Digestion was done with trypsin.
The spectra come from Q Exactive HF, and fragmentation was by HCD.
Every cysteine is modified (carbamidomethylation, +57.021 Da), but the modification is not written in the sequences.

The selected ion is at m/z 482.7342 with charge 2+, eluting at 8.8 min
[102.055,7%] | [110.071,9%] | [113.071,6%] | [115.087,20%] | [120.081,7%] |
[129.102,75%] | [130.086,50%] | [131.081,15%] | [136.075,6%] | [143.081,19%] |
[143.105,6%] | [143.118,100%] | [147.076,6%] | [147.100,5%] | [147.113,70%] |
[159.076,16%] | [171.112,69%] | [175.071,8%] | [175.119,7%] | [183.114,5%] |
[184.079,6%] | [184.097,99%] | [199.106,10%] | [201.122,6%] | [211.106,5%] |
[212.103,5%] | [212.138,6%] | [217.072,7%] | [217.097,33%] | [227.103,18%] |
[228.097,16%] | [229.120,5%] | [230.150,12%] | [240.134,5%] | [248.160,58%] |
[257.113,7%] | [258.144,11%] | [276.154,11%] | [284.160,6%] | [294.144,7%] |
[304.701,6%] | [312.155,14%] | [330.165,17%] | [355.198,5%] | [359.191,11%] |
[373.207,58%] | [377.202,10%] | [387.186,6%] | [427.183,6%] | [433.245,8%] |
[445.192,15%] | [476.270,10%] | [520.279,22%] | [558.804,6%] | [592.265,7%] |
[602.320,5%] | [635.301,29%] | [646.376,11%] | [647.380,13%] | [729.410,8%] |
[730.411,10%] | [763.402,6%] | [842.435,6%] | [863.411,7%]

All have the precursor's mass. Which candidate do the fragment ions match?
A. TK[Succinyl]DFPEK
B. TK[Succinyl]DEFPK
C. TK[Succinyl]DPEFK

The peptide is TK[Succinyl]DFPEK (A). b and y ions that find a matching peak: 9 for A, 6 for B and 6 for C.

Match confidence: secure, 99%
Assignments: 147.11 [y1] | 276.15 [y2] | 373.21 [y3] | 520.28 [y4] | 635.30 [y5] | 863.41 [y6] | 330.17 [b2] | 445.19 [b3] | 592.27 [b4] | 129.10 [y1-H2O] | 130.09 [y1-NH3] | 258.14 [y2-H2O] | 355.20 [y3-H2O] | 312.16 [b2-H2O] | 427.18 [b3-H2O] | 102.06 [immonium E] | 120.08 [immonium F]